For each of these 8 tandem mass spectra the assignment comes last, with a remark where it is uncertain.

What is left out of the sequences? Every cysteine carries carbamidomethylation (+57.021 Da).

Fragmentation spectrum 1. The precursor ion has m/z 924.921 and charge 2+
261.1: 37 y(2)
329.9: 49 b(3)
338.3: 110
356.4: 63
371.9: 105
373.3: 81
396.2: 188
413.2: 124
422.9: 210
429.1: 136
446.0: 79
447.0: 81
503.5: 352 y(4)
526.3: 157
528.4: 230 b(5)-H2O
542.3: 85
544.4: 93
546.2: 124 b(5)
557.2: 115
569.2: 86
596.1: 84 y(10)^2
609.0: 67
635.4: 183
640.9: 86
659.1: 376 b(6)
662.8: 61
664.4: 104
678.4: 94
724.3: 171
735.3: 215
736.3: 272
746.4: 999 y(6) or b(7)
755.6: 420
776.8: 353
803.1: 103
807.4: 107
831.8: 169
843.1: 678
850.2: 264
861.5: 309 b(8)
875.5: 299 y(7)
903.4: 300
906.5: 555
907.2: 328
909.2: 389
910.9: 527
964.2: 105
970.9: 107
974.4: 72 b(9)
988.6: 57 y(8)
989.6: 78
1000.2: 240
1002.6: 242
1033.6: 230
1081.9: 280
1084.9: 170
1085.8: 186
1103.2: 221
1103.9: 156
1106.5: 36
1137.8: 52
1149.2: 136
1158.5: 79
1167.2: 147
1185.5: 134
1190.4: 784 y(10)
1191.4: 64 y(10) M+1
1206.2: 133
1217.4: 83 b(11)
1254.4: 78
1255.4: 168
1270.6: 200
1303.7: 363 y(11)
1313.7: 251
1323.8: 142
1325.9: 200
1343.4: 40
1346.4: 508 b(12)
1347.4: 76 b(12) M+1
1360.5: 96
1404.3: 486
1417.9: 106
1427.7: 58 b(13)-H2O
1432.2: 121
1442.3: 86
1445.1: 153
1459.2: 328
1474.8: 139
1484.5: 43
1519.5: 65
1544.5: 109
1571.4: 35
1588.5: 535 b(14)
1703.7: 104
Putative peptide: DVDSEISDLENEVE[+14.0157]NK (leaning); alternatively DVDSEISDLENE[+14.0157]VENK (doubtful)
The peaks do not settle the modification site.

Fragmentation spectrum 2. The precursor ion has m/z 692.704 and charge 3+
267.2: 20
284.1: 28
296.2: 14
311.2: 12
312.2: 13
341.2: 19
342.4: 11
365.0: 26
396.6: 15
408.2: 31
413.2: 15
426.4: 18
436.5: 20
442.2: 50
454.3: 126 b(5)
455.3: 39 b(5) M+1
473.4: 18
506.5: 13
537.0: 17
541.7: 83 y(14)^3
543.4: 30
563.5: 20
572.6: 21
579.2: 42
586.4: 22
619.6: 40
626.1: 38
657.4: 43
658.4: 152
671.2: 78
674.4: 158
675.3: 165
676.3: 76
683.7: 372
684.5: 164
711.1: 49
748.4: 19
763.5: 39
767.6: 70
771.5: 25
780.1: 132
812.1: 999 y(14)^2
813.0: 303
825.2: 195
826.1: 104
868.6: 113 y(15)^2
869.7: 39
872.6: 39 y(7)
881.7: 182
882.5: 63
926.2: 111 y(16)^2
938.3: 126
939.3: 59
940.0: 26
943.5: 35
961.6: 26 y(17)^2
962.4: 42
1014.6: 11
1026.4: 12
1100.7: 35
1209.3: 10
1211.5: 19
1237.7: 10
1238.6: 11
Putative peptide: GPADLPPMPVTKPLQM[+31.9898]VPR (doubtful)

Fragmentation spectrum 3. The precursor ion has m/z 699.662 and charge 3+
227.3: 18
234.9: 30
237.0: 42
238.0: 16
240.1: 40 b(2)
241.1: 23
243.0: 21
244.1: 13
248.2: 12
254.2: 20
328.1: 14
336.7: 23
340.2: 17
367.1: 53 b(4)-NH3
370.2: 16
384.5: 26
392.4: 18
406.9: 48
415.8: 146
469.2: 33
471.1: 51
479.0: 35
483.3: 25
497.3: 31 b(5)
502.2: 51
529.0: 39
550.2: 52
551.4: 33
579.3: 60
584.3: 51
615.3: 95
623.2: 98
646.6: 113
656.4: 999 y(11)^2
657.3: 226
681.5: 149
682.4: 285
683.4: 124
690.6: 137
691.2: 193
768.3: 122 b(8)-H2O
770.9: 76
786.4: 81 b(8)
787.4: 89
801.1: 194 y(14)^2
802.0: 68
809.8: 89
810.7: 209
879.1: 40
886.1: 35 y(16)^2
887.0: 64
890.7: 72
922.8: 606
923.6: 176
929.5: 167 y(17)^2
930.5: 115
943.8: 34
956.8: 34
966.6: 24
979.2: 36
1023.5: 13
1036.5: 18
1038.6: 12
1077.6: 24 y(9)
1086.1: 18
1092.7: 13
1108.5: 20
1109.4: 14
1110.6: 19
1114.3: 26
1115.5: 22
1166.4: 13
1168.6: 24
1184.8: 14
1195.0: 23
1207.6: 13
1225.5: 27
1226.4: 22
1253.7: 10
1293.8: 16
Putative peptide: [+26.0157]-VNSGLSSDPHFEEP[+15.9949]GPMVR (leaning); alternatively [+26.0157]-VNSGLSSDPHFEEPGPM[+15.9949]VR (doubtful)
The peaks do not settle the modification site.

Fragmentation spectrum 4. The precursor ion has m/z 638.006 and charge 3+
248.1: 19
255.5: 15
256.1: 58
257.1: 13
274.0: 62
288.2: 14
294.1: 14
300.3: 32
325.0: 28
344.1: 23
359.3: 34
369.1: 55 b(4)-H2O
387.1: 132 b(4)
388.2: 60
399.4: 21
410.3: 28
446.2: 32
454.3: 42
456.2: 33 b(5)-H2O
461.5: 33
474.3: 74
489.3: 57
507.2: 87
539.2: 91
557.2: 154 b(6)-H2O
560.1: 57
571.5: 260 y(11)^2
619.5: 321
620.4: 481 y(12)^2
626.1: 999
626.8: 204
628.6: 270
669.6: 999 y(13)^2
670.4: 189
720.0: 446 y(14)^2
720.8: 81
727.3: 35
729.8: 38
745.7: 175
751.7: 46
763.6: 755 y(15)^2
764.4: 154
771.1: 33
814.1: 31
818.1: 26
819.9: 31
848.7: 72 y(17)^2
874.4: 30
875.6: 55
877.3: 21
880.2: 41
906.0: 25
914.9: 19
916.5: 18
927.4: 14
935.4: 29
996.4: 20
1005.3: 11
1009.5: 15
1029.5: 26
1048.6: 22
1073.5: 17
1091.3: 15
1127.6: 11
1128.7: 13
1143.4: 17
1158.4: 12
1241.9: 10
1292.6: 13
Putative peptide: [+42.0106]-SSGLSTPVPPSAGHLAHVR (fairly confident)

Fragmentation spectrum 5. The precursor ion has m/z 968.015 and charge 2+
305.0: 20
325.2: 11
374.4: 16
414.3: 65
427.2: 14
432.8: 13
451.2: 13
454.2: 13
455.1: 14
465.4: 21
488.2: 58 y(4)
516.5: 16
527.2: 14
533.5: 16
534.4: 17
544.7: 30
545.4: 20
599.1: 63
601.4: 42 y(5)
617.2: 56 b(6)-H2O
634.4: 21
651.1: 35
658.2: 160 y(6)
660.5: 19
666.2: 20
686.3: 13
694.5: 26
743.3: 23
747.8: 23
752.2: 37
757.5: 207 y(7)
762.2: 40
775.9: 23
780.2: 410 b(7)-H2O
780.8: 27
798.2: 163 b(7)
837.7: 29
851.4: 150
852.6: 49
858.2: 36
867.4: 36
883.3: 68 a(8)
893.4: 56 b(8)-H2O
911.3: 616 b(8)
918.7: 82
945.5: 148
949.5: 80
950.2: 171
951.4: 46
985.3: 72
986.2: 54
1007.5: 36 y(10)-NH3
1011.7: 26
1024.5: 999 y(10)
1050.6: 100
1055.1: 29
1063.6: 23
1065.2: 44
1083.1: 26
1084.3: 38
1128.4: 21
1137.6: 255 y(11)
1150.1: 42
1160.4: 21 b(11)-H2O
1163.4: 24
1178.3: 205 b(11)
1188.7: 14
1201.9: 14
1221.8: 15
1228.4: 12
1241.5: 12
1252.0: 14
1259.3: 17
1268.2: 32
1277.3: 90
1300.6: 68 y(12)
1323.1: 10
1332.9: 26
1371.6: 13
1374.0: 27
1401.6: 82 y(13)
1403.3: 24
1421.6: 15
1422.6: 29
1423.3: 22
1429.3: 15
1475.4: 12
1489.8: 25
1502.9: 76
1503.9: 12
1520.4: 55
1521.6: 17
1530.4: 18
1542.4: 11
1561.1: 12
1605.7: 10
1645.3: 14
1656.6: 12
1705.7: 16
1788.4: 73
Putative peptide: [+26.0157]-AYDGTTYLPGIVGLNNIK (leaning)

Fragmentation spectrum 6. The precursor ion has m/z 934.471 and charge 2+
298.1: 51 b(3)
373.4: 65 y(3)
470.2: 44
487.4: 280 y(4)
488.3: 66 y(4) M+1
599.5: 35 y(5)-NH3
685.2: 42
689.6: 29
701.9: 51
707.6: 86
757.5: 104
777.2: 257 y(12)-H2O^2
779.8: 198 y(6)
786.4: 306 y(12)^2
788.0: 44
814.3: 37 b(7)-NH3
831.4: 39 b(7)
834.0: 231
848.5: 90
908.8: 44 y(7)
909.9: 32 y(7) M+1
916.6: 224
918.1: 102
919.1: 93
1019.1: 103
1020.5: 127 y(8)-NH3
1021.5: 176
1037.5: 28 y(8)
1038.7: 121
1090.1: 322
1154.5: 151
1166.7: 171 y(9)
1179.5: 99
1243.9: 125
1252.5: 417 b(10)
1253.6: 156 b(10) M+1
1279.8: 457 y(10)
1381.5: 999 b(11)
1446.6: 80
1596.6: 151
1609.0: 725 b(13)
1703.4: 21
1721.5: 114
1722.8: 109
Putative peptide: [+26.0157]-SAIYQLEEEYENLLK (fairly confident)

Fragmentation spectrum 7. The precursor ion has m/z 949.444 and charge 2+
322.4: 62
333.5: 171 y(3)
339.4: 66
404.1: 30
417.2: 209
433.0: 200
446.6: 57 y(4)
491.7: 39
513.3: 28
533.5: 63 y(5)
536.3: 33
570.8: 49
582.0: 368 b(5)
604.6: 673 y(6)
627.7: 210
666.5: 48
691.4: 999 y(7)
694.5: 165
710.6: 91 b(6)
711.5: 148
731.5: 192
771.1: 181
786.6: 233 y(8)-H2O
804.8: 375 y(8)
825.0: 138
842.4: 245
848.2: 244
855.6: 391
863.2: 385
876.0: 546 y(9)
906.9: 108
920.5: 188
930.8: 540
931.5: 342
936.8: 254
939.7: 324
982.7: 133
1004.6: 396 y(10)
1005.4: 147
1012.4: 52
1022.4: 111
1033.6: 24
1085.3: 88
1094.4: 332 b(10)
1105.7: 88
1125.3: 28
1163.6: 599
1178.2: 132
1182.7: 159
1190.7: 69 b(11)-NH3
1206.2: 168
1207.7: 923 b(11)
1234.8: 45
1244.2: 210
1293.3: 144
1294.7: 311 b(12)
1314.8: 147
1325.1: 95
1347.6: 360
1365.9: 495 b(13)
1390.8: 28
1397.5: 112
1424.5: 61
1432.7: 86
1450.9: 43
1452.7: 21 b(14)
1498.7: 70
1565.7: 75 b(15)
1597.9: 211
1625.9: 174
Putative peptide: DTM[+31.9898]SDQALEALSASLGTR (leaning)

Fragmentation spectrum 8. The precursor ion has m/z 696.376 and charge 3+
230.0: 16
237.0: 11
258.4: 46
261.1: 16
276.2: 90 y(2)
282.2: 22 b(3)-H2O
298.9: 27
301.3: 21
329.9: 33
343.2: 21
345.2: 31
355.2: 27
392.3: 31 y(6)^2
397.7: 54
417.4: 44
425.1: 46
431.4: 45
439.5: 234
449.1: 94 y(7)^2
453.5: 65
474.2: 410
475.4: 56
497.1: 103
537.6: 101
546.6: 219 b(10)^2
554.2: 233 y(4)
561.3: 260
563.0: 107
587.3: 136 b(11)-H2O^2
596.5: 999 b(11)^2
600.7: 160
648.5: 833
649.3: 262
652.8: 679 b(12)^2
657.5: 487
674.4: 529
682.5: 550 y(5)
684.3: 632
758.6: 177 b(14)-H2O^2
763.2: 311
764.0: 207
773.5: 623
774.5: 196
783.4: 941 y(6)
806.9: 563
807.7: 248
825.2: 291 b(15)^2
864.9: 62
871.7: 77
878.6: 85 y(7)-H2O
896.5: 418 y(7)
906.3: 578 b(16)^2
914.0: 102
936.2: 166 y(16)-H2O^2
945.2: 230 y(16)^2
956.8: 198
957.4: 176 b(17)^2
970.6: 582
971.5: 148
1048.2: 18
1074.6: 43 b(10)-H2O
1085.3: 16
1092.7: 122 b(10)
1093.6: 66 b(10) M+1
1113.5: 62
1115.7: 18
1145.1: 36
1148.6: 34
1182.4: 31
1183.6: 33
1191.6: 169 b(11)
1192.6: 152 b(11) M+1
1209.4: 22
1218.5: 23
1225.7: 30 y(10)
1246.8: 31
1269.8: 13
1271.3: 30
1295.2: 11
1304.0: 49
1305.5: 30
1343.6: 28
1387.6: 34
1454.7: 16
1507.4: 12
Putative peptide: VVTLAQHISE[+14.0157]VITQDYTR (leaning)

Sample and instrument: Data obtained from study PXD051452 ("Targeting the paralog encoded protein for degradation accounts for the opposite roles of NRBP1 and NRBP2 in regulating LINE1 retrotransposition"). The sample comes from Homo sapiens. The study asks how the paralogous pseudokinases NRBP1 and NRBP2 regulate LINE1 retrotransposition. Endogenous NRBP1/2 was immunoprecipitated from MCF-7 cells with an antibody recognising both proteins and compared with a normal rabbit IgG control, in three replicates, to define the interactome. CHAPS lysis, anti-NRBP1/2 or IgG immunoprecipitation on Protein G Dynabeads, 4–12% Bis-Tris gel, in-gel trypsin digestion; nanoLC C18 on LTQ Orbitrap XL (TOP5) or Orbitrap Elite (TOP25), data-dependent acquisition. The sample was digested using trypsin. Fragments were measured at unit resolution, so match them within 0.5 m/z.